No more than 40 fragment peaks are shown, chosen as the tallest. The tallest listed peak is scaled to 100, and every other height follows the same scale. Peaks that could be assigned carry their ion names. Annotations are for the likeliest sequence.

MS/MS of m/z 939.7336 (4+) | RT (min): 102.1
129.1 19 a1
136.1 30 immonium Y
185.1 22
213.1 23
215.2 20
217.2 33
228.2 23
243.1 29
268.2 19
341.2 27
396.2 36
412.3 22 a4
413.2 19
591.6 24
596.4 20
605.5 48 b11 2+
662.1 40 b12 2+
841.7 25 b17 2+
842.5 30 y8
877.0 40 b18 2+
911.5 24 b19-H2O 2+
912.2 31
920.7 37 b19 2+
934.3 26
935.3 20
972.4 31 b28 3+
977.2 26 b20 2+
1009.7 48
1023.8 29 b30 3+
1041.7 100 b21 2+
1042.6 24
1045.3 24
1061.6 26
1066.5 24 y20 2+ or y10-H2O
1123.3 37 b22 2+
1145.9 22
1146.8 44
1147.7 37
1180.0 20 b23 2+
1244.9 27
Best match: RLGLPEDGFSHISTGGGASLEYLEGKELPGIQVLES [90%]
Modifications: none
Theoretical neutral mass: 3754.9054 Da
Bonds covered: 11 of 35
From protein: Phosphoglycerate kinase (pgk, A0QWW3)
Residues: 373-408
Protein's organism: Mycolicibacterium smegmatis

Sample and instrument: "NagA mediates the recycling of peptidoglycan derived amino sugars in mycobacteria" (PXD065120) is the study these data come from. The sample under study is from Mycolicibacterium smegmatis. Experimental condition: material: whole cells; medium: Middlebrook 7H9; time: mid-exponential phase (OD600 0.8); genotype: wild type. Digest: trypsin. Measured on Orbitrap Fusion. Fragment masses are of low resolution, good to about 0.5 m/z.